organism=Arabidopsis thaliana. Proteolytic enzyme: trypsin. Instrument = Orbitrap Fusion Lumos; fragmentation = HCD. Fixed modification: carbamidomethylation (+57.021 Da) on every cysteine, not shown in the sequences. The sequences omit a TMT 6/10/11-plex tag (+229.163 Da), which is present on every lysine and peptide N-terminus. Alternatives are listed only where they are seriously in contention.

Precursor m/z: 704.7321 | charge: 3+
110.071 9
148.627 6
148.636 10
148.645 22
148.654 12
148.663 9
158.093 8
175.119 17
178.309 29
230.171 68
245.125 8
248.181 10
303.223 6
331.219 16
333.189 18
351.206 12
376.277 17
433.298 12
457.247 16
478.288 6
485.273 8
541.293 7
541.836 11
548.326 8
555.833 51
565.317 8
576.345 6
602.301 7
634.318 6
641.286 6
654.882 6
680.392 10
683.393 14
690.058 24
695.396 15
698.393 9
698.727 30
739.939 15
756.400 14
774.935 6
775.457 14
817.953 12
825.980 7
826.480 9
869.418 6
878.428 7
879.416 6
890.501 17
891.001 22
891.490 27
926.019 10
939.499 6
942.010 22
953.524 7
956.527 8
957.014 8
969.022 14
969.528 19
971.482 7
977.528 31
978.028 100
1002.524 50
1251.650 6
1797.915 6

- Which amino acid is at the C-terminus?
  Residue: arginine (R).

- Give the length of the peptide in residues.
  It has 16 residues.

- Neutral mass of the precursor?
  The m/z less the proton mass (1.00728), all multiplied by 3, is 2111.174 Da.

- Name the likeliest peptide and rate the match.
  TFSSTKPTGLATEASR
Reliability: 0.99

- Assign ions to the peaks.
  158.093: y1-NH3; 175.119: y1; 230.171: intact tag; 245.125: y2-NH3; 303.223: a1; 331.219: b1; 333.189: y3; 478.288: b2; 555.833: b6²⁺; 565.317: b3; 634.318: y6; 654.882: b8²⁺; 680.392: y11²⁺; 683.393: b9²⁺; 698.727: prec-H2O³⁺; 739.939: b10²⁺; 775.457: b11²⁺; 817.953: y14²⁺; 825.980: b12²⁺; 826.480: b12²⁺ 13C; 890.501: b13²⁺; 891.001: b13²⁺ 13C; 891.490: y15²⁺; 926.019: b14²⁺; 969.528: b15²⁺; 1002.524: y10